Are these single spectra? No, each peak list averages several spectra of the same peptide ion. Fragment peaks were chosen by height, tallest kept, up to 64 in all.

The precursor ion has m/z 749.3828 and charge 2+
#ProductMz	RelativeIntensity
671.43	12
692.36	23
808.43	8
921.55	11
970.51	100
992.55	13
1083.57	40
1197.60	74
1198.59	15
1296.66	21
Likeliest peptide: SNVNLYDFLLN(deam)GK [good]
Mods: deamidation on N11
Share of listed intensity explained: 86%
Marked peaks:
ion	m/z
y6	692.36
y8	970.51
y9	1083.57
y10	1197.60
y11	1296.66
y10 isotope	1198.59

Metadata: The specimen is from Escherichia coli. Which fragmentation method? HCD. MS2 resolution: low (0.5 m/z tolerance).